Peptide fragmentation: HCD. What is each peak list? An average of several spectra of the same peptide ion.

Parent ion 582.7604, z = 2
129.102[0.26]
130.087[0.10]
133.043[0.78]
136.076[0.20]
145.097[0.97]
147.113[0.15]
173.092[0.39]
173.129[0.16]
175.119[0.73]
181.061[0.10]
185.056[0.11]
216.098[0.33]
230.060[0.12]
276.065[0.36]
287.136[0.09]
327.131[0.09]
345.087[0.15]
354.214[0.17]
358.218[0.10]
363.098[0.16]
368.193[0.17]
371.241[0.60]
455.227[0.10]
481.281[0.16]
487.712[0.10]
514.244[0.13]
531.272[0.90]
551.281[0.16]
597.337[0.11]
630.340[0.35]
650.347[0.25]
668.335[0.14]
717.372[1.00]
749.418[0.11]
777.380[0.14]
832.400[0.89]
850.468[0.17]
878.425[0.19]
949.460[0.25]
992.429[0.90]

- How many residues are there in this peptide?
  The peptide has 10 residues.

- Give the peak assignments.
  175.119 y1+, 371.241 y3+, 531.272 y4+, 630.340 y5+, 717.372 y6+, 832.400 y7+, 992.429 y8+, 173.092 b2+, 354.214 y3-NH3+, 514.244 y4-NH3+, 487.712 y8-H2O++, 145.097 a2+, 276.065 int. C[Carbamidomethyl]D, 345.087 int. C[Carbamidomethyl]DS-H2O, 363.098 int. C[Carbamidomethyl]DS, 133.043 Imm-C(cam)

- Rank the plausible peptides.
  - TAC[Carbamidomethyl]DSVC[Carbamidomethyl]PVR | 0.99

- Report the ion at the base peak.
  m/z: 717.372 | Ion: y6+ | Description: the last 6 residues (SVCPVR), charge 1+

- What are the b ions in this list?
  b2.

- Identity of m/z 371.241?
  The signal at m/z 371.241 corresponds to y3+, namely the last 3 residues (PVR), charge 1+.

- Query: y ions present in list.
  y1, y3, y4, y5, y6, y7 and y8.